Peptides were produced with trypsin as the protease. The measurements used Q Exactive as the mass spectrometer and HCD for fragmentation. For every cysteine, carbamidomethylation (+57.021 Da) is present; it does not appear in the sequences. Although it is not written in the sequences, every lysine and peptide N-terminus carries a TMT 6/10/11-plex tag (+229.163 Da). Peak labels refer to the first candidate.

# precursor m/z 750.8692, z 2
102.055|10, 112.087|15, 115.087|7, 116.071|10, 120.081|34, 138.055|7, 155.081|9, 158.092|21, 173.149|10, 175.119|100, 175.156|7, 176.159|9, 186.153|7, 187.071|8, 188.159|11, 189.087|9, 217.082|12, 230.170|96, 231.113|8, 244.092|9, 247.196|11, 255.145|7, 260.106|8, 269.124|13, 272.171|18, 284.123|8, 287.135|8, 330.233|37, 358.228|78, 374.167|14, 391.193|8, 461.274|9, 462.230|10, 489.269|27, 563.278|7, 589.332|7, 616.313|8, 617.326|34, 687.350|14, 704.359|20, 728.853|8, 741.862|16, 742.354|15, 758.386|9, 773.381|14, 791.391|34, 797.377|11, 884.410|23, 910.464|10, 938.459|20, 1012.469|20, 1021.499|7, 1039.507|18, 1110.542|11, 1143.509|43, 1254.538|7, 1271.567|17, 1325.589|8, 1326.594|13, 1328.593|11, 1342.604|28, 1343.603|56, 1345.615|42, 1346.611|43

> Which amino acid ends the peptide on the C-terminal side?
R, that is, arginine.

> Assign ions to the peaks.
m/z 175.12: y1
m/z 391.19: y3
m/z 462.23: y4
m/z 563.28: y5
m/z 797.38: y7
m/z 884.41: y8
m/z 1012.47: y9
m/z 1143.51: y10
m/z 358.23: b1
m/z 489.27: b2
m/z 617.33: b3
m/z 704.36: b4
m/z 791.39: b5
m/z 938.46: b6
m/z 1039.51: b7
m/z 1110.54: b8
m/z 158.09: y1-NH3
m/z 287.14: y2-NH3
m/z 374.17: y3-NH3
m/z 773.38: b5-H2O
m/z 1021.50: b7-H2O
m/z 330.23: a1
m/z 461.27: a2
m/z 589.33: a3
m/z 910.46: a6
m/z 741.86: prec-H2O^2
m/z 742.35: prec-NH3^2
m/z 189.09: SE-CO internal
m/z 217.08: SE internal
m/z 260.11: MQ internal
m/z 102.06: imm. E
m/z 112.09: imm. R-NH3
m/z 120.08: imm. F
m/z 230.17: cleaved tag

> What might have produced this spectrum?
QMQSSFTASER
Match confidence: 99%

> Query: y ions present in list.
y1, y3, y4, y5, y7, y8, y9 and y10.

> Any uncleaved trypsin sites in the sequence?
No, none.

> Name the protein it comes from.
Kinectin (Ktn1, Q61595), residues 1153 to 1163.